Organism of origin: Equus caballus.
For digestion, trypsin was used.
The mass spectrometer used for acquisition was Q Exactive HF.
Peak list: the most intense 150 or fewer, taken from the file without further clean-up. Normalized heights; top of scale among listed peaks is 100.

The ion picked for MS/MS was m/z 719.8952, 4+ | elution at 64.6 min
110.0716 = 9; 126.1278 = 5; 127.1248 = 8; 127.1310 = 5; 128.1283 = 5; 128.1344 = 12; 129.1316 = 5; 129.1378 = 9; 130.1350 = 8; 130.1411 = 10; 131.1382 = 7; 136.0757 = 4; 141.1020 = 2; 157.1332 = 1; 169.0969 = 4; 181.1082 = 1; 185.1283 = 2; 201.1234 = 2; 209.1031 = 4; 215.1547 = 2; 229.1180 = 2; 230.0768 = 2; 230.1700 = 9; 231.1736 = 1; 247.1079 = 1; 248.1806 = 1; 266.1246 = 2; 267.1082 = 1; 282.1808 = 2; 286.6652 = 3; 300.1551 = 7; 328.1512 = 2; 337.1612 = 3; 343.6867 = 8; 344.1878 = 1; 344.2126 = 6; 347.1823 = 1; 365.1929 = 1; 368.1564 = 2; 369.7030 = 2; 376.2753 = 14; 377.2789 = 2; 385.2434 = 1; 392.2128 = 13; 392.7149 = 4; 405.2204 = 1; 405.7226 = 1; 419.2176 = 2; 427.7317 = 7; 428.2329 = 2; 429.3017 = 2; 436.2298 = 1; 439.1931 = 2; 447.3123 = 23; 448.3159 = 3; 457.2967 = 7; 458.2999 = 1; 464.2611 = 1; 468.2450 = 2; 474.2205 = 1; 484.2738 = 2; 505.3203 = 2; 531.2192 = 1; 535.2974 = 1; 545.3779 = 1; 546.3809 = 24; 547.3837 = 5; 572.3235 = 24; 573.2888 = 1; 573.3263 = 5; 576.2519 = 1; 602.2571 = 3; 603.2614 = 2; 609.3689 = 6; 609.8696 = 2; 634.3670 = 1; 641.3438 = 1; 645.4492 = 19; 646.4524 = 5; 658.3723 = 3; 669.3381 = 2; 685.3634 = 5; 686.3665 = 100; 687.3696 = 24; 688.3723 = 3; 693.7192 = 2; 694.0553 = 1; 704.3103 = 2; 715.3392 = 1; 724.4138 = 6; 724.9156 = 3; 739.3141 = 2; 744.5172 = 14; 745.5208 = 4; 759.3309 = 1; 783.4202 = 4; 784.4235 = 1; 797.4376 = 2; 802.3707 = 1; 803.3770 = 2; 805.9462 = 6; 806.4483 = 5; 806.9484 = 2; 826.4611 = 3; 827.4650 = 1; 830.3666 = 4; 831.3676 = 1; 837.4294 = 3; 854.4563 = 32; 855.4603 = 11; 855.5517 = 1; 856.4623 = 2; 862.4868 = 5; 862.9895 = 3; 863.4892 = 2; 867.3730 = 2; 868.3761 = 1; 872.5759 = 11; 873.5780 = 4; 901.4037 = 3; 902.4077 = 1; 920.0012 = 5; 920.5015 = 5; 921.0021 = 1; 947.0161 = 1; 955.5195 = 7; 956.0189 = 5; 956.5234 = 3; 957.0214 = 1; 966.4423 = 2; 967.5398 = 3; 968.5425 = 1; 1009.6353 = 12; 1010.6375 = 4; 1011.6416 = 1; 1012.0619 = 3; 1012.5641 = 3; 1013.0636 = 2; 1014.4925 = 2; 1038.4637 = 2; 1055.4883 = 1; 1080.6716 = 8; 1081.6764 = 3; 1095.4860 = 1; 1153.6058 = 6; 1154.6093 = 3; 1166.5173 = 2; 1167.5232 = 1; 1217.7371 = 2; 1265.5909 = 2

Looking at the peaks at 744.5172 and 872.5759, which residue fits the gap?
The residue matching the gap of 128.0587 is glutamine (Q), residue mass 128.0586.

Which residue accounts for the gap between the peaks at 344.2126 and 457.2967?
The peaks are 113.0841 apart, matching leucine or isoleucine (L/I) with residue mass 113.0841.

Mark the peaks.
y1 +K[TMT6plex] 376.2753, y2 +A 447.3123, y3 +V 546.3809, y4 +V 645.4492, y5 +V 744.5172, y6 +Q 872.5759, y7 +H 1009.6353, y7(2+) 505.3203, y8 +A 1080.6716, y9 +H 1217.7371, y9(2+) 609.3689, y11(2+) +TE 724.4138, y12(2+) +Y 805.9462, y13(2+) +I 862.4868, y14(2+) +D 920.0012, y15(2+) +A 955.5195, y16(2+) +I 1012.0619, b1 +[TMT6plex]-N 344.2126, b2 +I 457.2967, b3 +D 572.3235, b4 +N 686.3665, b5 +P 783.4202, b6 +A 854.4563, b7 +I 967.5398, b9 +AD 1153.6058, y6-NH3 855.5517, y12-NH3(2+) 797.4376, b4-NH3 669.3381, b6-NH3 837.4294, a2 429.3017, a4 658.3723, a6 826.4611, internal PA-CO 141.1020, internal AI-CO 157.1332, internal PA 169.0969, internal HA-CO 181.1082, internal AI 185.1283, internal ID-CO 201.1234, internal HA 209.1031, internal ID 229.1180, internal DN 230.0768, internal HQ 266.1246, internal EH 267.1082, internal PAI 282.1808, internal IAD 300.1551, internal AHQ 337.1612, internal HQV 365.1929, internal TEH 368.1564, internal AHQV 436.2298, internal TEHA 439.1931, internal HQVV 464.2611, internal PAIAD 468.2450, internal HAHQ 474.2205, internal YTEH 531.2192, Imm-H 110.0716, Imm-Y 136.0757, whole tag 230.1700, reporter ion 126.1278, reporter ion 127.1248, reporter ion 127.1310, reporter ion 128.1283, reporter ion 128.1344, reporter ion 129.1316, reporter ion 129.1378, reporter ion 130.1350, reporter ion 130.1411, reporter ion 131.1382, whole tag+i 231.1736, y1+i 377.2789, y2+i 448.3159, b2+i 458.2999, y3+i 547.3837, b3+i 573.3263, y9(2+)+i 609.8696, y4+i 646.4524, b4+i 687.3696, b4+2i 688.3723, y11(2+)+i 724.9156, y5+i 745.5208, b5+i 784.4235, y12(2+)+i 806.4483, y12(2+)+2i 806.9484, a6+i 827.4650, b6+i 855.4603, b6+2i 856.4623, y13(2+)+i 862.9895, y13(2+)+2i 863.4892, y6+i 873.5780, y14(2+)+i 920.5015, y14(2+)+2i 921.0021, y15(2+)+i 956.0189, y15(2+)+2i 956.5234, y15(2+)+3i 957.0214, b7+i 968.5425, y7+i 1010.6375, y7+2i 1011.6416, y16(2+)+i 1012.5641, y16(2+)+2i 1013.0636, y8+i 1081.6764, b9+i 1154.6093

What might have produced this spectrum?
[TMT6plex]-NIDNPAIADIYTEHAHQVVVAK[TMT6plex]
Confidence: 99%
Other candidates: none

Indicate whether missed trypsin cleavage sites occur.
There are none.

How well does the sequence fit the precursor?
Taking 719.8972 as the calculated m/z, the error equals -2.8 ppm.

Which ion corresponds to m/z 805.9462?
m/z: 805.9462 | Ion: y12(2+) | Description: the last 12 residues (YTEHAHQVVVAK), charge 2+

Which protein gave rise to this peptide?
WD repeat-containing protein 1 (WDR1, F6Z8W0), residues 44 to 65.